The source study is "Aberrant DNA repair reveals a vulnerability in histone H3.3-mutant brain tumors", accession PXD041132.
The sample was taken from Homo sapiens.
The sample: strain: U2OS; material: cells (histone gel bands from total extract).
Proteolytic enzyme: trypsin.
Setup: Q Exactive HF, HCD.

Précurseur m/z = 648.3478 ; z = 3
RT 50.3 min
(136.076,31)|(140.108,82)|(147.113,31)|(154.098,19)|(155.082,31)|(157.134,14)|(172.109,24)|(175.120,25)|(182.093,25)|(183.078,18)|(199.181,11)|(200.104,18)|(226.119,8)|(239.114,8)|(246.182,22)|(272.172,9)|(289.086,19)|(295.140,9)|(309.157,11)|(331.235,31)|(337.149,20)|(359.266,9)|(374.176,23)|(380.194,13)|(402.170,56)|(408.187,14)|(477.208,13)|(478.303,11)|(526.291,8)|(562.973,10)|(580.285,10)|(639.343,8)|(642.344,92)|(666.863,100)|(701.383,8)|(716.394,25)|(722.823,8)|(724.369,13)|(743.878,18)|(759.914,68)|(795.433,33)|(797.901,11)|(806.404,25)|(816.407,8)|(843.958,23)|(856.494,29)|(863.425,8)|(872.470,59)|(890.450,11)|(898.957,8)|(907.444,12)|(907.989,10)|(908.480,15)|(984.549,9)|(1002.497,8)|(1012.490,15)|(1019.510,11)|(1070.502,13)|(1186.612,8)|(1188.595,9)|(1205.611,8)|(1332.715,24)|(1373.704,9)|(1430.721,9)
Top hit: QAGPASVPLRTEEEFK[Propionyl]K, 0.80; alternatively QAGPASVPLRTEEEFKK[Propionyl], 0.10
These differ only in where the modification sits.
Source protein: Protein disulfide-isomerase A3 (PDIA3, P30101)
Position in protein: 131-147
Organism: Homo sapiens
Neutral mass: 1942.022 Da
Peak assignments under the best match: y1+ at 147.113, int(GP) at 155.082, a2+ at 172.109, b2-H2O+ at 182.093, b2-NH3+ at 183.078, b2+ at 200.104, int(AGP) at 226.119, b3-H2O+ at 239.114, y2+ at 331.235, b4-NH3+ at 337.149, b5-NH3+ at 408.187, y3+ at 478.303, y14+++ at 562.973, p-H2O+++ at 642.344, y10++ at 666.863, y11++ at 716.394, b14-H2O++ at 724.369, y12++ at 759.914, y13++ at 795.433, b15-H2O++ at 797.901, y14++ at 843.958, y15++ at 872.470, b16-NH3++ at 890.450, b16++ at 898.957, y16++ at 907.989, y10+ at 1332.715